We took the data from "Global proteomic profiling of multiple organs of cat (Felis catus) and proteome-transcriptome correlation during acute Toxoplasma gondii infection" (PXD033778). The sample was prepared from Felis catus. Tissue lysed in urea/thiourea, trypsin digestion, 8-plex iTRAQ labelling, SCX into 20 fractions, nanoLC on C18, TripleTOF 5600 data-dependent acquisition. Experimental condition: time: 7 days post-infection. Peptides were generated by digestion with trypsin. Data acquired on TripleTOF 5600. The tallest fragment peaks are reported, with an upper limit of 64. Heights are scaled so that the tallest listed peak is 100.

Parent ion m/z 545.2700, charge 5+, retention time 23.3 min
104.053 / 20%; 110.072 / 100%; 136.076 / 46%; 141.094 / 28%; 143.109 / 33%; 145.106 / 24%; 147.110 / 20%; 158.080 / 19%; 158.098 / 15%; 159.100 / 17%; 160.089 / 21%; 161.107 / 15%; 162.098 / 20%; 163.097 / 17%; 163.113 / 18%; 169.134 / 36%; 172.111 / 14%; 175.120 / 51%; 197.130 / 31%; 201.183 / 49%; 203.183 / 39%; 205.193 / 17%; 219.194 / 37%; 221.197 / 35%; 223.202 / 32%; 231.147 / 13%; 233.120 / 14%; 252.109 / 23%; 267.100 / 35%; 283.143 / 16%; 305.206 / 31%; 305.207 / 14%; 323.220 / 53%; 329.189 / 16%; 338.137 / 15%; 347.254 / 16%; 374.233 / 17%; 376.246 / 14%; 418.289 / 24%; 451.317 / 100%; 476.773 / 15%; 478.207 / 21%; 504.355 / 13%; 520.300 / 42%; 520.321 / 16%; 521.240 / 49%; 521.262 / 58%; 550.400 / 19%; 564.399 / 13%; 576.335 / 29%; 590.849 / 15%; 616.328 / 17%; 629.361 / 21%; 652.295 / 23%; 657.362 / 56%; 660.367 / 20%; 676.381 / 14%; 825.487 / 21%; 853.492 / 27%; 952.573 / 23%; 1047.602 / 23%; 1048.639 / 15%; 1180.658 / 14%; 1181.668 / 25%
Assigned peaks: y1 at 175.120, y5 at 521.240, y6 at 652.295, b2 at 520.300, b3 at 657.362, b3^2+ at 329.189, b5 at 853.492, b6^2+ at 476.773, b8 at 1180.658, a3 at 629.361, a5 at 825.487, PEHN internal at 478.207, imm(M) at 104.053, imm(H) at 110.072
Proposed sequence: [+304.2054]-TNHPVVIDMPEHNPGQMGGTMR
Match confidence: good
Error: +1.6 ppm
Backbone bonds with an ion: 8 of 21
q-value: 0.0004